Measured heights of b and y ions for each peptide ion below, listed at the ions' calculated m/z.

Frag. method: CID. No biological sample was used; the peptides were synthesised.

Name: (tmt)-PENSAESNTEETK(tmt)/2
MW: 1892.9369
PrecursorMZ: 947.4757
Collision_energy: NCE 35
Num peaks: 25
327.223 1 b1+
376.276 29 y1+
456.266 57 b2+
477.323 74 y2+
570.308 30 b3+
606.366 62 y3+
619.309 3 y9++
657.341 26 b4+
728.378 37 b5+
735.409 30 y4+
784.368 2 y12++
836.456 37 y5+
857.420 100 b6+
950.499 5 y6+
1037.531 57 y7+
1058.495 23 b8+
1159.543 13 b9+
1166.574 34 y8+
1237.611 32 y9+
1288.585 36 b10+
1324.643 25 y10+
1417.628 44 b11+
1438.686 33 y11+
1518.676 10 b12+
1567.729 5 y12+

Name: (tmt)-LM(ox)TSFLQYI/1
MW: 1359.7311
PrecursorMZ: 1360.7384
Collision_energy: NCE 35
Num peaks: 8
490.290 3 b2+
591.337 3 b3+
678.369 9 b4+
825.438 27 b5+
938.522 50 b6+
1018.491 2 y8+
1066.580 95 b7+
1229.644 100 b8+

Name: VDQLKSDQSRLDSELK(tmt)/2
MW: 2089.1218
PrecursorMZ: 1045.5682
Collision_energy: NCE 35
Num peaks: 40
343.161 24 b3+
376.276 49 y1+
456.245 4 b4+
457.733 3 b8++
489.360 13 y2+
501.249 1 b9++
579.299 2 b10++
584.340 4 b5+
588.843 4 y8++
618.402 8 y3+
652.872 5 y9++
671.372 9 b6+
693.355 3 b12++
705.434 7 y4+
710.386 18 y10++
736.871 5 b13++
753.902 7 y11++
786.399 11 b7+
801.392 89 b14++
817.949 13 y12++
820.461 9 y5+
874.491 13 y13++
914.458 100 b8+
933.545 31 y6+
938.521 11 y14++
996.034 41 y15++
1001.490 47 b9+
1089.646 7 y7+
1157.591 5 b10+
1176.679 18 y8+
1270.675 6 b11+
1304.737 8 y9+
1385.702 4 b12+
1419.764 6 y10+
1472.734 5 b13+
1506.796 4 y11+
1601.777 14 b14+
1634.891 3 y12+
1714.861 8 b15+
1747.975 2 y13+

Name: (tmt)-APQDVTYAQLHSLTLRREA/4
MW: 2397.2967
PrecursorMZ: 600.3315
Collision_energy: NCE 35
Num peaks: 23
301.207 10 b1+
398.260 1 b2+
399.235 1 y10+++
465.600 8 y12+++
473.277 6 y8++
519.955 28 y13+++
526.319 13 b3+
541.807 13 y9++
553.637 37 y14+++
586.660 6 y15+++
625.002 3 y16+++
641.346 59 b4+
662.378 27 y11++
697.897 49 y12++
727.385 3 b11++
740.414 18 b5+
770.901 6 b12++
779.428 56 y13++
829.952 100 y14++
841.462 11 b6+
879.487 11 y15++
937.000 14 y16++
1004.525 1 b7+

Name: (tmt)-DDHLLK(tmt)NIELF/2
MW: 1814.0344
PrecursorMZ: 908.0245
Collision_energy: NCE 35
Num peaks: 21
345.197 31 b1+
460.224 32 b2+
521.297 2 y4+
553.345 3 y7++
590.858 5 b6++
597.283 3 b3+
635.340 2 y5+
647.880 30 b7++
704.422 37 b8++
710.367 4 b4+
735.930 2 y10++
768.943 100 b9++
823.451 12 b5+
825.485 79 b10++
992.598 9 y6+
1105.682 5 y7+
1180.709 1 b6+
1218.766 5 y8+
1355.825 18 y9+
1407.836 2 b8+
1470.852 12 y10+